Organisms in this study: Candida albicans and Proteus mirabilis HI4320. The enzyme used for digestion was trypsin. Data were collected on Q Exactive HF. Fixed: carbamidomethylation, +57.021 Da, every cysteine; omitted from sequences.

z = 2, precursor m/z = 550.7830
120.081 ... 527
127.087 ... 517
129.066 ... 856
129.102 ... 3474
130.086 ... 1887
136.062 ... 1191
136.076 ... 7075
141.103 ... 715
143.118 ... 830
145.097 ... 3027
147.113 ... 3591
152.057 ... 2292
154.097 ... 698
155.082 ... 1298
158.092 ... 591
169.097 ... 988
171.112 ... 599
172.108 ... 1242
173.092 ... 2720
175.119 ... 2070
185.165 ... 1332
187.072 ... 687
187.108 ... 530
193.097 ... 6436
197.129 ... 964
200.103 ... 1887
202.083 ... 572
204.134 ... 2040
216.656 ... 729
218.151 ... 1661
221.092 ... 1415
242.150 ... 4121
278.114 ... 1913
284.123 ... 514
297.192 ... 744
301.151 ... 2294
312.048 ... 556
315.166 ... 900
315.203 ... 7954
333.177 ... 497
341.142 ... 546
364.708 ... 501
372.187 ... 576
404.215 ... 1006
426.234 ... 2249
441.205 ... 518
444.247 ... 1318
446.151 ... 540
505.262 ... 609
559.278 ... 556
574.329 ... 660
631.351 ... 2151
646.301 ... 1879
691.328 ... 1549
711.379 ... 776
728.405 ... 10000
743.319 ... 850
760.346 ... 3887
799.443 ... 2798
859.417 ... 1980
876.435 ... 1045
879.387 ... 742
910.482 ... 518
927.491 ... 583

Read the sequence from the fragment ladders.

The precursor is at m/z 550.7830, its charge is 2+, and its neutral mass is 1099.551 Da.

From a start of water plus a proton (19.018), the y ions read from the C-terminal end:
y1 147.113: +128.095 = K
y2 218.151: +71.038 = A
y3 315.203: +97.052 = P
y4 444.247: +129.044 = E
y5 559.278: +115.031 = D
y6 646.301: +87.023 = S
y7 760.346: +114.045 = N
y8 859.417: +99.071 = V
Remainder from the last y ion to MH+: 241.14 = a gap that could be L/I + Q

b ladder from the N-terminus, baseline proton = 1.007:
b? 129.066: +128.059 = a gap that could be Q, or A + G
b? 242.150: +113.084 = L/I

These singly charged ions give only part of the sequence: [gap 128.059]LVNSDEPAK. L stands for leucine or isoleucine, which have the same mass.

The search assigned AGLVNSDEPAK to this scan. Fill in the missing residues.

The gap of 128.059 is AG, calculated 128.059.
Whole peptide: calculated 1099.551 Da, measured 1099.551.

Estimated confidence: 0.99
Peak identities:
y3	315.203
b3	242.150
y7	760.346
y1	147.113
y1-H2O	129.102
VNS internal	301.151
y4-H2O	426.234
y8	859.417
y1-NH3	130.086
y6	646.301
y2	218.151
y4	444.247
b2	129.066
y7-NH3	743.319
y3-H2O	297.192
y5	559.278
NSDE internal	446.151